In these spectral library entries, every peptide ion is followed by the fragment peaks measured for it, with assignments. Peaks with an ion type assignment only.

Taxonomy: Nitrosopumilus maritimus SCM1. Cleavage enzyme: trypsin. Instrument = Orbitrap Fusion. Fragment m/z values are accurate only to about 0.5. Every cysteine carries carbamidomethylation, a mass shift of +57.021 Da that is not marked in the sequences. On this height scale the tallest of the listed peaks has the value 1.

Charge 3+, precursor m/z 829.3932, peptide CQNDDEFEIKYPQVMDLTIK
productMz 147.09; intensity 0.203; ion y1
productMz 181.11; intensity 0.098; ion y3++
productMz 242.24; intensity 0.145; ion y2-H2O
productMz 260.22; intensity 0.153; ion y2
productMz 272.09; intensity 0.127; ion b2-NH3
productMz 289.18; intensity 0.297; ion b2
productMz 403.18; intensity 0.080; ion b3
productMz 474.36; intensity 0.197; ion y4
productMz 518.31; intensity 0.111; ion b4
productMz 522.90; intensity 0.218; ion y9++
productMz 571.35; intensity 0.104; ion y5-H2O
productMz 589.42; intensity 0.082; ion y5
productMz 604.42; intensity 0.138; ion y10++
productMz 616.32; intensity 0.076; ion b5-NH3
productMz 633.29; intensity 0.093; ion b5
productMz 668.42; intensity 0.110; ion y11++
productMz 720.50; intensity 0.133; ion y6
productMz 725.03; intensity 0.089; ion y12++
productMz 819.52; intensity 0.151; ion y7
productMz 820.48; intensity 0.100; ion y7 isotope
productMz 863.00; intensity 0.105; ion y14++
productMz 909.46; intensity 0.079; ion b7
productMz 927.54; intensity 0.078; ion y15++
productMz 947.57; intensity 0.095; ion y8
productMz 985.02; intensity 0.073; ion y16++
productMz 1021.47; intensity 0.072; ion b8-NH3
productMz 1038.39; intensity 0.114; ion b8
productMz 1039.46; intensity 0.094; ion b8 isotope
productMz 1042.56; intensity 0.092; ion y17++
productMz 1044.62; intensity 1.000; ion y9
productMz 1045.63; intensity 0.594; ion y9 isotope
productMz 1099.59; intensity 0.314; ion y18++
productMz 1134.48; intensity 0.095; ion b9-NH3
productMz 1151.49; intensity 0.096; ion b9
productMz 1207.70; intensity 0.417; ion y10
productMz 1208.69; intensity 0.234; ion y10 isotope
productMz 1335.81; intensity 0.139; ion y11
productMz 1336.83; intensity 0.114; ion y11 isotope
Certainty: 0.99